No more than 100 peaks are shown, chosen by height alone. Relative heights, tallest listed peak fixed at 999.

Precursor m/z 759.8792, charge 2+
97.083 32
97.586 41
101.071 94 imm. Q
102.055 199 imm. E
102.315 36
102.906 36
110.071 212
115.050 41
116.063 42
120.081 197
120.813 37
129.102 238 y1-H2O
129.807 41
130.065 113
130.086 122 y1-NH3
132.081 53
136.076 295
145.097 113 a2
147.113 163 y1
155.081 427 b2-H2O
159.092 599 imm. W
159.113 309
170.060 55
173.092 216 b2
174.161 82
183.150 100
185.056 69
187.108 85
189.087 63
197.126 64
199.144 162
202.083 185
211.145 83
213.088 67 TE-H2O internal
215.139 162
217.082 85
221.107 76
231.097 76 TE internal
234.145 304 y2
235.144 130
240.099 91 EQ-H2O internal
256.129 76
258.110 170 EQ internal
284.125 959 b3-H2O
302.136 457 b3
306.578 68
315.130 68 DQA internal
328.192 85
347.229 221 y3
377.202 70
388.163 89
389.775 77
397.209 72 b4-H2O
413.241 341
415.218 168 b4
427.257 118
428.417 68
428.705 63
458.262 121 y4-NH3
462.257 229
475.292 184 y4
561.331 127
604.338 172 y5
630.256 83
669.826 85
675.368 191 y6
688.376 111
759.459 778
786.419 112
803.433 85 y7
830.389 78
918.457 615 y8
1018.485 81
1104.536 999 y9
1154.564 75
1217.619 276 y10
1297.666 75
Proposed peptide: ATEIWDQAEQLSK (fairly confident, 90%)
PTMs: none
Formula: C66H103N17O24
Monoisotopic mass: 1517.7362 Da
Error: +5.0 ppm
Share of listed intensity explained: 56%
Cleavages seen: 11 of 12
Protein: AF4/FMR2 family member 4 (AFF4, Q9UHB7)
Protein's organism: Homo sapiens
Precursor neutral mass: 1517.744 Da
Peptide ends: one end was not made by the enzyme

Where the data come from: This one is from Homo sapiens. Sample details: strain: HEK293T; material: cells; treatment: insulin; dose: 100 nM; time: 30 min; extract: anti-FLAG immunoprecipitation. Cleaved with trypsin. Acquisition was done on Orbitrap Fusion Lumos. Fragments with a clear isotope pattern were recalculated as singly charged ions.